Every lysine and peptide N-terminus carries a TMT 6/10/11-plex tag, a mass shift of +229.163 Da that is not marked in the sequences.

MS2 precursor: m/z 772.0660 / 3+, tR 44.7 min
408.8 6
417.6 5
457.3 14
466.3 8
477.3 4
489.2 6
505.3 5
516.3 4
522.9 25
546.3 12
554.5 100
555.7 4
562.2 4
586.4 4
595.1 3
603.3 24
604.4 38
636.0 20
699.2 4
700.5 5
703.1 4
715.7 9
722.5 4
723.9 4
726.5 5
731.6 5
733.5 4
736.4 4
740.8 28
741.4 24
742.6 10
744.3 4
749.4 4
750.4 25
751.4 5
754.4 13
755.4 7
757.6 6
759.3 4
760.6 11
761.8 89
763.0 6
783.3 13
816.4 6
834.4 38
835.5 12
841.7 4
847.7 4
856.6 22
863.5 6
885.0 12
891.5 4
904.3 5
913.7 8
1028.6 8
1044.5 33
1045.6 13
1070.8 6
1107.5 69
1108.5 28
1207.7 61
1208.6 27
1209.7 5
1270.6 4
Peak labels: 489.2 y4; 546.3 y5 +G; 603.3 y6 +G; 750.4 y7 +F; 863.5 y8 +L; 1107.5 y10 +PM[+15.9949]; 554.5 y10^2+; 1270.6 y11 +Y; 636.0 y11^2+; 740.8 y13^2+ +PL; 457.3 b3 +GLG; 586.4 b4 +E; 733.5 b5 +F; 834.4 b6 +T; 466.3 b7^2+ +P; 1044.5 b8 +L; 522.9 b8^2+; 1207.7 b9 +Y; 604.4 b9^2+; 726.5 b11^2+ +PM[+15.9949]; 856.6 b13^2+ +LF; 885.0 b14^2+ +G; 816.4 b6-H2O; 751.4 y7 M+1; 835.5 b6 M+1; 1045.6 b8 M+1; 1108.5 y10 M+1; 1208.6 b9 M+1
Likeliest peptide: GLGEFTPLYPM[+15.9949]LFGGGQER, confident
Molecular formula: C103[13C]4H161N24[15N]O30S
Mass error: +4.1 ppm
Bond coverage: 12 of 18
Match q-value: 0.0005
Taxon: Homo sapiens
Neutral mass: 2313.176 Da
Stretches of unproven order: G1-G3, P10-M11, G16-R19

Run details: The sample under study is from Homo sapiens. The study examines which biological processes MYDGF regulates in lung cells, following its identification as a candidate regulator in EGFR wild-type lung adenocarcinoma. Cells from a normal lung fibroblast line, an EGFR wild-type and an EGFR-mutant adenocarcinoma line were treated with control or MYDGF siRNA and compared by TMT 6-plex proteomics. All six runs are strong cation exchange fractions of one pooled TMT mix. Proteolysis was carried out with trypsin. Instrument = Orbitrap Fusion Lumos; fragmentation = CID. Fragment m/z values are accurate only to about 0.5.